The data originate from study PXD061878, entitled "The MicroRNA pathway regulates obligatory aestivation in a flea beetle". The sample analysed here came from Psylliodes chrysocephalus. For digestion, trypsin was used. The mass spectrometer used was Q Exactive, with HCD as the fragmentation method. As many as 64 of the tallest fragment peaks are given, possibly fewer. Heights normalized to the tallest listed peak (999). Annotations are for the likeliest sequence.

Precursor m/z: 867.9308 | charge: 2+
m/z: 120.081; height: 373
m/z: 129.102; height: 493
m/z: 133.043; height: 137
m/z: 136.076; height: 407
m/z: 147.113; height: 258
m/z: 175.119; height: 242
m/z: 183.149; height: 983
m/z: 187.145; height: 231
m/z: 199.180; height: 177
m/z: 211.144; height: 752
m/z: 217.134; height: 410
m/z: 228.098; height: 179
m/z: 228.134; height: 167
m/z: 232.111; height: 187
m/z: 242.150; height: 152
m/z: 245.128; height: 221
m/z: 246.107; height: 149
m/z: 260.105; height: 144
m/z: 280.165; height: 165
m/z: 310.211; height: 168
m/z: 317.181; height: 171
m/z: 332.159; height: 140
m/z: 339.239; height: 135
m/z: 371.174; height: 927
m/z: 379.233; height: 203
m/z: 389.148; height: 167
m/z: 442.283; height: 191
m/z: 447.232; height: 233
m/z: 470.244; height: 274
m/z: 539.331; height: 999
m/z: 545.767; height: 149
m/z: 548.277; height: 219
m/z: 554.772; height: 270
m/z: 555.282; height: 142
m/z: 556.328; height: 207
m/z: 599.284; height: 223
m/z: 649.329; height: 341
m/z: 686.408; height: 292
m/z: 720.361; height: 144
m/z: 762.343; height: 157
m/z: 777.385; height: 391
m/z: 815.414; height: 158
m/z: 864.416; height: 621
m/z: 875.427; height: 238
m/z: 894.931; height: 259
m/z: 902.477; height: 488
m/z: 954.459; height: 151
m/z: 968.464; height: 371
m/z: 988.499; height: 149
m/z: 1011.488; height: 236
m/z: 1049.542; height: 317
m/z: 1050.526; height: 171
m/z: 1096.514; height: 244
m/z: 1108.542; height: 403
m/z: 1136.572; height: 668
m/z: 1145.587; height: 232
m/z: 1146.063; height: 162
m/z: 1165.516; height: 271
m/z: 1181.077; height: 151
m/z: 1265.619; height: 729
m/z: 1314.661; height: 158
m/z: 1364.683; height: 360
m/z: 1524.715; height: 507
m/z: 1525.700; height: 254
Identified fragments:
120.081 → imm. F
133.043 → imm. C(cam)
175.119 → y1
183.149 → a2
211.144 → b2
217.134 → int(FP-CO)
232.111 → int(C[+57.0215]V-CO)
245.128 → int(FP)
260.105 → int(C[+57.0215]V)
371.174 → b3
389.148 → int(C[+57.0215]VE)
442.283 → y4
470.244 → b4
539.331 → y5
599.284 → b5
902.477 → y8
1049.542 → y9
1136.572 → y10
1265.619 → y11
1364.683 → y12
1524.715 → y13
Candidate: PLC[+57.0215]VESFSEFPPLGR (confidence 99%)
Modifications: carbamidomethylation on C3 | Elemental formula: C79H119N19O23S | Precursor error: +1.4 ppm | Share of listed intensity explained: 48% | Backbone bonds with an ion: 9 of 14 | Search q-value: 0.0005 | Residues the ladder does not order: P1-L2, S8-F10, P12-G14